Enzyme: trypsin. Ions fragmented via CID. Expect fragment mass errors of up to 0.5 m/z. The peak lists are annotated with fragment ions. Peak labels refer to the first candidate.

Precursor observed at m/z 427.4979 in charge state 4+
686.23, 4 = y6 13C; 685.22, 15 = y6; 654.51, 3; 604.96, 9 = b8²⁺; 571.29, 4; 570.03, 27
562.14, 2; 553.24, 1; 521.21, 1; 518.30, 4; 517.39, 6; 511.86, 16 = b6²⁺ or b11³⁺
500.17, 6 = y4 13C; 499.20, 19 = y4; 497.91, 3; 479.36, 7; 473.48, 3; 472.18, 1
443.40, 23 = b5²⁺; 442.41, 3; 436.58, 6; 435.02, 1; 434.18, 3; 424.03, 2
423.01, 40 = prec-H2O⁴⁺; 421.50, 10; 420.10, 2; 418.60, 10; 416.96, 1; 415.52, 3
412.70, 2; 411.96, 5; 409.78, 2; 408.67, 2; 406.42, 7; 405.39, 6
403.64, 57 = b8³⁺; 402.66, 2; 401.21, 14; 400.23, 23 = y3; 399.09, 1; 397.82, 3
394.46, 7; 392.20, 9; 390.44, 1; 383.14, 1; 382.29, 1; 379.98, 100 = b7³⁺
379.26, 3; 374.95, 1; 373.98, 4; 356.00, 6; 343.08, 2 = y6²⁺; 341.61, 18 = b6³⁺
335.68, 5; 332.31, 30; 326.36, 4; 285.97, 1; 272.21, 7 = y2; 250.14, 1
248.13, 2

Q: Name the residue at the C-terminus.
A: R, arginine.

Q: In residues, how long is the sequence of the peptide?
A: It has 12 residues.

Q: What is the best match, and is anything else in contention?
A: [TMT6plex]-K[TMT6plex]GPGSHDAVQPR (very strong)

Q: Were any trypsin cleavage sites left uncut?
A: 1; cleavage was missed after K1.

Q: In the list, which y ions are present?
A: y2, y3, y4 and y6.

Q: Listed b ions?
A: b5, b6, b7 and b8.

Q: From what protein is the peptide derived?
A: RalBP1-associated Eps domain-containing protein 1 (Reps1, O54916), residues 141 to 152.